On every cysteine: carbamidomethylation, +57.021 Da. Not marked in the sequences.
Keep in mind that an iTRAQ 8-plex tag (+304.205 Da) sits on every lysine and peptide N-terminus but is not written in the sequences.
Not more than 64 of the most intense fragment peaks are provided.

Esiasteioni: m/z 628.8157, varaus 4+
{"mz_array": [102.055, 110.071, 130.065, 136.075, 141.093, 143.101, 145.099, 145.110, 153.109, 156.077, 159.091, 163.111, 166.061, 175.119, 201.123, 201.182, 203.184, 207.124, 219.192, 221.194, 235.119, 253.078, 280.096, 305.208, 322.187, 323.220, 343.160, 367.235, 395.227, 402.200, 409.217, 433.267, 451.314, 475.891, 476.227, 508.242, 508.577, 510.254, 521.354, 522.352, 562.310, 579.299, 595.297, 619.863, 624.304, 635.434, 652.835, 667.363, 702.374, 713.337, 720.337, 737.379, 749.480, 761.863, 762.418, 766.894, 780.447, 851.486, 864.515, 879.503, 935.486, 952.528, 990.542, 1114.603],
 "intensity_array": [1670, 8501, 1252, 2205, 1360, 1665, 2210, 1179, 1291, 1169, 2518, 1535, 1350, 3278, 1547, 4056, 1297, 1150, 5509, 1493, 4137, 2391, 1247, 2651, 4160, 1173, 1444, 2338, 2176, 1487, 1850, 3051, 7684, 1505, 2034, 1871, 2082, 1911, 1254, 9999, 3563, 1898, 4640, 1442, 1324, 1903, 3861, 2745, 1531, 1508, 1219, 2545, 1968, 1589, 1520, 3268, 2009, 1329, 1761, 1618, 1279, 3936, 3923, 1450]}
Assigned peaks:
| m/z | ion |
|---|---|
| 102.055 | Imm-E |
| 110.071 | Imm-H |
| 159.091 | Imm-W |
| 175.119 | y1 |
| 402.200 | y6^2 |
| 409.217 | y3 |
| 433.267 | b1 |
| 475.891 | y11^3 |
| 476.227 | y11^3 13C |
| 508.242 | y12^3 |
| 508.577 | y12^3 13C |
| 562.310 | b2 |
| 595.297 | y4 |
| 624.304 | p-H2O^4 |
| 713.337 | y11^2 |
| 761.863 | y12^2 |
| 762.418 | b4 |
| 990.542 | b6 |
Best match: QELSIDPHELQDAHWFSR (near certain)
Modified residues: only the fixed ones
Formula: C105[13C]7H166N31[15N]O34
Calculated mass: 2511.2449 Da
Error: -4.5 ppm
Explained intensity: 31%
Bonds covered: 9 of 17
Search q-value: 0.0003
Taxon: Penaeus vannamei
Order taken from the database: L3-S4, I5-D6, H8-D12, A13-H14, F16-S17

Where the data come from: The sample was sourced from Penaeus vannamei. Experimental condition: material: hepatopancreas; treatment: white spot syndrome virus infection; time: 12 h post infection. Digestion protease: trypsin. Instrument of acquisition: Q Exactive HF.